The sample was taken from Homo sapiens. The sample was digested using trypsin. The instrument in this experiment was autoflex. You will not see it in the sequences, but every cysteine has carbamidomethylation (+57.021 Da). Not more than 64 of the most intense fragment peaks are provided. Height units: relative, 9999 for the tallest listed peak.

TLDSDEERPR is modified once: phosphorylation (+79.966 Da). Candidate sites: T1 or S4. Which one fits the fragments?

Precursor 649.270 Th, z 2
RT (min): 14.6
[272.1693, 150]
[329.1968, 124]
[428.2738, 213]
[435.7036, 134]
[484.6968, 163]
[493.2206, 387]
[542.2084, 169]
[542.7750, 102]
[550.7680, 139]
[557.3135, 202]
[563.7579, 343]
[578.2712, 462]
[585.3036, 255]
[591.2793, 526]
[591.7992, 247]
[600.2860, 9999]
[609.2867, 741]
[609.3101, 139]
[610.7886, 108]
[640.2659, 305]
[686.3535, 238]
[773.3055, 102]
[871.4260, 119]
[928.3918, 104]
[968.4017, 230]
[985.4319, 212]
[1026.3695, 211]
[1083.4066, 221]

S4 is the site: TLDS[+79.9663]DEERPR. Ion(s) y8++ at 542.2084, y7 at 968.4017 and y8 at 1083.4066: match for S4, no match for T1.

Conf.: 99%
Assigned peaks:
m/z 600.2860: precursor-H3PO4++
m/z 493.2206: y8-H3PO4++
m/z 640.2659: precursor-H2O++
m/z 686.3535: y5
m/z 968.4017: y7
m/z 1083.4066: y8
m/z 428.2738: y3
m/z 985.4319: y8-H3PO4
m/z 1026.3695: b8
m/z 557.3135: y4
m/z 542.2084: y8++
m/z 484.6968: y7++
m/z 272.1693: y2
m/z 435.7036: y7-H3PO4++
m/z 928.3918: b8-H3PO4